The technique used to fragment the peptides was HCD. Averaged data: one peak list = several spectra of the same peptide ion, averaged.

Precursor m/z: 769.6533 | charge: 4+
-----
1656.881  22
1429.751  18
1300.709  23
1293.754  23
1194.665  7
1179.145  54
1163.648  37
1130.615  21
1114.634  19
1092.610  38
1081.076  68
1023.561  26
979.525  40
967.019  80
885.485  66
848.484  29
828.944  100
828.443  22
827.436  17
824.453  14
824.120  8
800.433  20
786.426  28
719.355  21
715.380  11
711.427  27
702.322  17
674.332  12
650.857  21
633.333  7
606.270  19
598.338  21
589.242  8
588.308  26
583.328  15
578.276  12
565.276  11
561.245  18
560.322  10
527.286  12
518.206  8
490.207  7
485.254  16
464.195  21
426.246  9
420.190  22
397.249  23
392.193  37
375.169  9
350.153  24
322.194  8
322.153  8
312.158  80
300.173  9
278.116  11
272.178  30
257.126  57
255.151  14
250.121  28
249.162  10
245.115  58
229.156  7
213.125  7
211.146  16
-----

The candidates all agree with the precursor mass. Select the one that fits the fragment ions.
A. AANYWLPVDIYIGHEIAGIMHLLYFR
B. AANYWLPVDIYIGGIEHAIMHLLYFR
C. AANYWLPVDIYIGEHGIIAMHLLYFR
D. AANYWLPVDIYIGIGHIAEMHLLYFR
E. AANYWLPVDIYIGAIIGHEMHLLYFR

Answer: B
Match counts for b and y ions: 22 for A, 26 for B, 23 for C, 23 for D and 21 for E.

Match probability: 0.99
Assignments: 211.146: int. LP, 250.121: int. NY-CO, 257.126: b3, 272.178: int. WL-CO, 278.116: int. NY, 300.173: int. WL, 312.158: int. PVD, 322.153: int. YW-CO, 322.194: int. HAI, 350.153: int. YW, 392.193: a4, 420.190: b4, 464.195: int. NYW, 485.254: y3, 578.276: a5, 588.308: int. PVDIY, 589.242: b5-NH3, 598.338: y4, 606.270: b5, 650.857: y10++, 711.427: y5, 715.380: y11++, 719.355: b6, 786.426: y20+++, 800.433: y13++, 824.120: y21+++, 824.453: y21+++ M+1, 828.944: y14++, 848.484: y6, 885.485: y15++, 967.019: y16++, 979.525: y7, 1023.561: y17++, 1081.076: y18++, 1092.610: y8, 1130.615: y19++, 1163.648: y9, 1179.145: y20++, 1300.709: y10, 1429.751: y11, 1656.881: y14